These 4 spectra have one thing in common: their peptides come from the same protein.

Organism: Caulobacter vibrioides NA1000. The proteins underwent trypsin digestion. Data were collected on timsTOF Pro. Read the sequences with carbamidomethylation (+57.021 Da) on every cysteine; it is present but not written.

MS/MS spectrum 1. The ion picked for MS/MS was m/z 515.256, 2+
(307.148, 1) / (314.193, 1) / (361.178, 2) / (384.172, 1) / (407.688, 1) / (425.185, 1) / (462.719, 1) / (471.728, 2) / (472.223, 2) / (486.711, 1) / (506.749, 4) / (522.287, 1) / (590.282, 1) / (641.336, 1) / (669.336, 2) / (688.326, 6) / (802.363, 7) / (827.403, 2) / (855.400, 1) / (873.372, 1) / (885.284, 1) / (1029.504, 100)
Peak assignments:
314.19	a3
361.18	y3
472.22	y4-18
506.75	precursor-17^2+
522.29	b5-18
641.34	a6
669.34	b6
688.33	y6
802.36	y7
827.40	a8
855.40	b8
1029.50	precursor
Possible identities:
  ARNPTEGER (confident)

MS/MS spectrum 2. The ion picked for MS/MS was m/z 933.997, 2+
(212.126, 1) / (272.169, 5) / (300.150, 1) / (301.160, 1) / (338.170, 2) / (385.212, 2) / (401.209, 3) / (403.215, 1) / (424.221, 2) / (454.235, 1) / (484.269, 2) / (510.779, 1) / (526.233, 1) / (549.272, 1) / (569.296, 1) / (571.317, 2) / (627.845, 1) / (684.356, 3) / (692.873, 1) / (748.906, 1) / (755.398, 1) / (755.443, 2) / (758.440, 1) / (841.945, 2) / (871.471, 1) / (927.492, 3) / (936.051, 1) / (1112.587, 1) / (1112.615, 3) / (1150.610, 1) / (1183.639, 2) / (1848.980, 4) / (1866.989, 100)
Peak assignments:
272.17	y2
300.15	b3
401.21	y3
484.27	b5
571.32	y5
627.85	y13^2+
684.36	b7
748.91	y15^2+
755.40	b8
755.44	y7
841.95	y17^2+
927.49	y9
1112.62	y11
1183.64	y12
1866.99	precursor
Possible identities:
  LADALEAAGKGDALAVEPR (confident)

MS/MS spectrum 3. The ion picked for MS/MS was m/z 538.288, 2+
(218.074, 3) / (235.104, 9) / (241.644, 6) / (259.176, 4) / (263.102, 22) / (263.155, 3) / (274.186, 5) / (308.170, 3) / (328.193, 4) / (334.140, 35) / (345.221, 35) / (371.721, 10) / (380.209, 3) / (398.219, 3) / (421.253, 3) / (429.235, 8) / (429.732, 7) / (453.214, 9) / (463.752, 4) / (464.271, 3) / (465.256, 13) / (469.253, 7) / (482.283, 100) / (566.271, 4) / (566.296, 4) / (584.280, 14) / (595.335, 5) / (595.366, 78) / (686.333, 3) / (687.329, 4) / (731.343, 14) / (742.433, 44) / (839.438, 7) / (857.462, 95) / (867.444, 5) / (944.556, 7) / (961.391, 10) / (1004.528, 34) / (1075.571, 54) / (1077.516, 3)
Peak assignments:
241.64	y4^2+
263.10	FD internal
274.19	y2
308.17	HAV internal
328.19	y3-17
334.14	b3
345.22	y3
371.72	y6^2+
398.22	FLH internal
421.25	LHAV internal
429.24	y7^2+
464.27	y4-18
465.26	y4-17
469.25	FLHA internal
482.28	y4
595.37	y5
731.34	b6
742.43	y6
839.44	y7-18
857.46	y7
1004.53	y8
1075.57	precursor
Possible identities:
  AFDFLHAVR (confident)

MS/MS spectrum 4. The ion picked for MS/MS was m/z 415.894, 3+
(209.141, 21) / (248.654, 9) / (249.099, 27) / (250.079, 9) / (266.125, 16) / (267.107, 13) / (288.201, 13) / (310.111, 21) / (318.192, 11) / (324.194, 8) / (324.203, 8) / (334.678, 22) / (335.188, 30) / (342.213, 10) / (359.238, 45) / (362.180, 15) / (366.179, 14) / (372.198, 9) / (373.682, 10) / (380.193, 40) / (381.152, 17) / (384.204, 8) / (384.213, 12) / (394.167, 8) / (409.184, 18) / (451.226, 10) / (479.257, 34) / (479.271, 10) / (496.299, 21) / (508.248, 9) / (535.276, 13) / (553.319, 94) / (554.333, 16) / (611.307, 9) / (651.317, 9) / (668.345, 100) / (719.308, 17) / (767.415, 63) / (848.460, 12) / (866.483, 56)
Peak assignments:
248.65	y4^2+
249.10	EH-18 internal
266.13	GHA internal
267.11	EH internal
288.20	y2
334.68	y6^2+
335.19	y9^3+
342.21	y3-17
359.24	y3
362.18	b3-18
366.18	EHV internal
380.19	b3
381.15	DGHA internal
384.21	y7^2+
409.18	VDGH internal
479.26	b4
479.27	y4-17
496.30	y4
553.32	y5
651.32	y6-17
668.35	y6
767.42	y7
866.48	y8
Possible identities:
  LEHVVDGHALR (confident)

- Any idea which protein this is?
  Bifunctional uridylyltransferase/uridylyl-removing enzyme (glnD, B8GWX0).

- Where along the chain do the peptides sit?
  LEHVVDGHALR (10-20), ARNPTEGER (95-103), AFDFLHAVR (283-291), LADALEAAGKGDALAVEPR (801-819).

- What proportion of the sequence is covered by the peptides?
  They cover 48 of 940 residues (5%).